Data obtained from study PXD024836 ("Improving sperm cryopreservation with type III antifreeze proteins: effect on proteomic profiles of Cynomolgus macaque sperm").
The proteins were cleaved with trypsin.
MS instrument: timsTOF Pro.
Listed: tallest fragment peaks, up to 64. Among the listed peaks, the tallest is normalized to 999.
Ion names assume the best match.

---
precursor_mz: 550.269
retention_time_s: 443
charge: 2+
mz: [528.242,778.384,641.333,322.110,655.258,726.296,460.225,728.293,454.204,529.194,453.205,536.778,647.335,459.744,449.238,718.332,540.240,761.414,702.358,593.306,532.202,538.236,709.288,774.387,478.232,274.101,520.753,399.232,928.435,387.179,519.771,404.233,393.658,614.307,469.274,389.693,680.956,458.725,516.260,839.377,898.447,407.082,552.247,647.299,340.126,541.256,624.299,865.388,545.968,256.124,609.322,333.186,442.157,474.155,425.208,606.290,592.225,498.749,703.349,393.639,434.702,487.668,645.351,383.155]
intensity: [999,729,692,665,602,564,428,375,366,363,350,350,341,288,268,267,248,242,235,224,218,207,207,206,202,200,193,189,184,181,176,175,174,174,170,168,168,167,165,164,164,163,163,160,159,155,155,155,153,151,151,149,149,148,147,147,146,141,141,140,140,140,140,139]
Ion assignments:
  322.110 b3-18
  655.258 b6
  726.296 b7
  453.205 b4
  647.335 y6
  449.238 y8^2+
  540.240 b5
  274.101 int SDA
  839.377 b8
  340.126 b3
  541.256 prec-18^2+
  425.208 a4
Likeliest peptide: DSHLSDALNK
How sure: firm
Modified residues: none | Chemical formula: C45H74N14O18 | Monoisotopic mass: 1098.5306 Da | Bond coverage: 7 of 9 | Precursor neutral mass: 1098.523 Da